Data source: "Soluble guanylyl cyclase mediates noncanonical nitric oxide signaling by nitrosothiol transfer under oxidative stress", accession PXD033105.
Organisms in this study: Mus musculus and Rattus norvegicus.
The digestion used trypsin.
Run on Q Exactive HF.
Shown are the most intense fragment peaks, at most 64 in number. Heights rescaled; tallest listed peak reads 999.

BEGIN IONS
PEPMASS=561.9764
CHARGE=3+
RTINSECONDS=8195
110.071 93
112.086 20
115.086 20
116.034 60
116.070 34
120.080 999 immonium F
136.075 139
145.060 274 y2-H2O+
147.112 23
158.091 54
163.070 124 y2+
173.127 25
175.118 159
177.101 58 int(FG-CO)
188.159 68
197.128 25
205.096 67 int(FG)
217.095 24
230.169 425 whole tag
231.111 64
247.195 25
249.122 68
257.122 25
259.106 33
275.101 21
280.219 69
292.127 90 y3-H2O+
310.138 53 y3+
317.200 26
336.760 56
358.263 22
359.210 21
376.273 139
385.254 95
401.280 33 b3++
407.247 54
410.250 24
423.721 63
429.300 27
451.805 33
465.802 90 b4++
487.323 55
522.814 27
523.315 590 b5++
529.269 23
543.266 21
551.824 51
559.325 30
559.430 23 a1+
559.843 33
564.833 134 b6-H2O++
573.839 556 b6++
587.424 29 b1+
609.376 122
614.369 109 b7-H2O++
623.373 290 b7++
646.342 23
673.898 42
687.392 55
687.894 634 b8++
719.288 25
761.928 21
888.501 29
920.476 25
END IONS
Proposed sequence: (tmt)-K(tmt)ITEDTVEFGS
Confidence: secure
Calculated mass: 1682.9133 Da; Explained intensity: 68%; Backbone bonds with an ion: 8 of 10; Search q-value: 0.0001; Observed mass: 1682.907 Da; Order not fixed by the main ion series: I2-T3, G10-S11